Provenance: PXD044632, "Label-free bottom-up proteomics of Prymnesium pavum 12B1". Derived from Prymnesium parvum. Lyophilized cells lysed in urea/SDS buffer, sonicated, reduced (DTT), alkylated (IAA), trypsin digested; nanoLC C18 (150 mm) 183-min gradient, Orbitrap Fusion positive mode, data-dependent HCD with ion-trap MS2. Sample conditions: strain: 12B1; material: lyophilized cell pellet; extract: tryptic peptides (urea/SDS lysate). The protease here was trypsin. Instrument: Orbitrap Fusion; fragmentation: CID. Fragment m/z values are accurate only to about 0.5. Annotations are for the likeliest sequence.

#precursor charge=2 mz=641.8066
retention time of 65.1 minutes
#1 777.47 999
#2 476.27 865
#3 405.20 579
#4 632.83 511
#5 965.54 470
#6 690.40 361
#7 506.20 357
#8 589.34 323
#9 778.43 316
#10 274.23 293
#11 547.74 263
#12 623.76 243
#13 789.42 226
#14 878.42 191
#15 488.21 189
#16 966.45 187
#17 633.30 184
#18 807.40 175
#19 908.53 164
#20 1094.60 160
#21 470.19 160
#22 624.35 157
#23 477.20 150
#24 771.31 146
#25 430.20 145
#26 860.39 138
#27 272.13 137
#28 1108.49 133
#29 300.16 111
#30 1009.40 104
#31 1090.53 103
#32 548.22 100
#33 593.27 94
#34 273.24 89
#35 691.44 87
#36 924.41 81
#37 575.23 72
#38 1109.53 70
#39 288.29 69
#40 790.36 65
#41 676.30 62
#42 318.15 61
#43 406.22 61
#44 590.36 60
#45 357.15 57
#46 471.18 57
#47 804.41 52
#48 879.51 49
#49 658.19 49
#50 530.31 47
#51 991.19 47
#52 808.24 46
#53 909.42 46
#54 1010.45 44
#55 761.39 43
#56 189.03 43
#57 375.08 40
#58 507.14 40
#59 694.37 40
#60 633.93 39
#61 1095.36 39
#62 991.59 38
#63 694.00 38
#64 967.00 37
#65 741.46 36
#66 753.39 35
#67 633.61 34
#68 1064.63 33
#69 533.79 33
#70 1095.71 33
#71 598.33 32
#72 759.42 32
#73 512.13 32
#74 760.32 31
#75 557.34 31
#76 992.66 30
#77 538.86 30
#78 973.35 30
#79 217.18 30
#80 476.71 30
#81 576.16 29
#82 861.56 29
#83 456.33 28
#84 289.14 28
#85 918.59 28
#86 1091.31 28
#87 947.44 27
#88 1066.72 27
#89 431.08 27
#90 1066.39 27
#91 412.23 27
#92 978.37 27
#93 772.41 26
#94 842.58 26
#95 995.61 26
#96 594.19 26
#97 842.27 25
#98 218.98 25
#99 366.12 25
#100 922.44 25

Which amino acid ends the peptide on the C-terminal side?
Arginine, written R.

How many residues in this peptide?
12 residues long.

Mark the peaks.
y2 +VR	274.23
y3 +M	405.20
y4 +A	476.27
y5 +I	589.34
y6 +T	690.40
y7 +S	777.47
y8 +M	908.53
y9 +G	965.54
y10 +E	1094.60
y10++	547.74
b2 +ST	189.03
b3 +E	318.15
b5 +GM	506.20
b6 +S	593.27
b7 +T	694.37
b8 +I	807.40
b9 +A	878.42
b10 +M	1009.40
b11 +V	1108.49
y7-H2O	759.42
y9-H2O	947.44
b3-H2O	300.16
b4-H2O	357.15
b5-H2O	488.21
b6-H2O	575.23
b7-H2O	676.30
b8-H2O	789.42
b9-H2O	860.39
b11-H2O	1090.53
parent-H2O++	632.83
y3 M+1	406.22
b5 M+1	507.14
b6-H2O M+1	576.16
y5 M+1	590.36
b6 M+1	594.19
y6 M+1	691.44
y7 M+1	778.43
b8-H2O M+1	790.36
b8 M+1	808.24
b9-H2O M+1	861.56
b9 M+1	879.51
y8 M+1	909.42
y9 M+1	966.45
b10 M+1	1010.45
b11 M+1	1109.53

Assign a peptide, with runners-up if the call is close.
STEGMSTIAMVR
Confidence in the match: 0.99

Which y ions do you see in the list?
y2, y3, y4, y5, y6, y7, y8, y9 and y10.